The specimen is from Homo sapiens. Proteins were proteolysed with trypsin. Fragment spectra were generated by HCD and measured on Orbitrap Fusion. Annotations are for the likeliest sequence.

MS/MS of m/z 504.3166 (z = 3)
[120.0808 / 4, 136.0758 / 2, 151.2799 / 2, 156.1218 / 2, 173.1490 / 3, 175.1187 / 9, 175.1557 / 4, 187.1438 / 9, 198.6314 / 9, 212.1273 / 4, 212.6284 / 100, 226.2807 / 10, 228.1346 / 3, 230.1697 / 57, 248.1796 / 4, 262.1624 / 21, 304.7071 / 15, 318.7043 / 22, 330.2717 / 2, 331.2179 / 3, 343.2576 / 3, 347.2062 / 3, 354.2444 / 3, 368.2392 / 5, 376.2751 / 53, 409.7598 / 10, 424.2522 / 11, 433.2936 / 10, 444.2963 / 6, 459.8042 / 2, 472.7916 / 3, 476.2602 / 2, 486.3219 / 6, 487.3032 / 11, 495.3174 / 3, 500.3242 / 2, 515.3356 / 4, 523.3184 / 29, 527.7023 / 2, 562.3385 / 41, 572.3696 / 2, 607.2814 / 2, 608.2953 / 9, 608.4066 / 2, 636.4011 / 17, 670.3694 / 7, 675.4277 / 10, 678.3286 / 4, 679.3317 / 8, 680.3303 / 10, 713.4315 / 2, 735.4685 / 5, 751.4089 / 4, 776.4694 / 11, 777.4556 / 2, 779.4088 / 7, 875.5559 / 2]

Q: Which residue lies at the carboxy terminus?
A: K (lysine).

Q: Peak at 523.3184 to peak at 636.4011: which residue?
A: A residue mass of 113.0841, that of leucine or isoleucine (L/I), matches the observed gap of 113.0827.

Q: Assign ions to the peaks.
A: 376.2751 is y1 +K(+229.16) | 562.3385 is y3 +GE | 675.4277 is y4 +L | 776.4694 is y5 +T | 424.2522 is b1 +(+229.16)-H(+57.02) | 212.6284 is b1^2+ | 523.3184 is b2 +V | 262.1624 is b2^2+ | 636.4011 is b3 +L | 318.7043 is b3^2+ | 735.4685 is b4 +V | 368.2392 is b4^2+ | 487.3032 is y2-H2O | 409.7598 is b5-H2O^2+ | 608.4066 is a3 | 230.1697 is whole tag

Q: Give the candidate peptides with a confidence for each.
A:
  (+229.16)-H(+57.02)VLVTLGEK(+229.16)	0.90

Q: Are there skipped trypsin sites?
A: No, none.

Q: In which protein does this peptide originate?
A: Myosin light polypeptide 6 (MYL6, P60660), residues 111 to 119.